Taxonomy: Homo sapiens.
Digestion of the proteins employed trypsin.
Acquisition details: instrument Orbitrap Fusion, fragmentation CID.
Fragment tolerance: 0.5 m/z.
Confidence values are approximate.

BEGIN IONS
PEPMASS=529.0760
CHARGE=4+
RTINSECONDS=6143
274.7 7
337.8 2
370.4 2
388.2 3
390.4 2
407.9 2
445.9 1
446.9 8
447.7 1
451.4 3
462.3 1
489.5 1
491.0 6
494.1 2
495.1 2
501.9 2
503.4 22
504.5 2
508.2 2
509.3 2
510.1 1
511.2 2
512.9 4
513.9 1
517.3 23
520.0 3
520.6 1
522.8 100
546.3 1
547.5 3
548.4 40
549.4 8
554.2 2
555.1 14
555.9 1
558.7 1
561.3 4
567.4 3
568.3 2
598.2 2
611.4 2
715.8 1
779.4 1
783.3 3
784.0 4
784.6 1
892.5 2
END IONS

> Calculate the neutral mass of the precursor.
2112.275 Da = 4 × (m/z − 1.00728).

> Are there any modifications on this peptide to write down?
Yes, it has a TMTpro tag on the N-terminus, oxidation on M4, a TMTpro tag on K8 and a TMTpro tag on K10.

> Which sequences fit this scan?
#1 [+304.2071]-TPEM[+15.9949]IIQK[+304.2071]PK[+304.2071]	very high, 99%

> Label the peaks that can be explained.
274.7 (y2++), 446.9 (b5++), 451.4 (y1), 491.0 (y3++), 503.4 (b6++ or b2), 548.4 (y2), 549.4 (y2 M+1), 555.1 (y4++), 567.4 (b7++)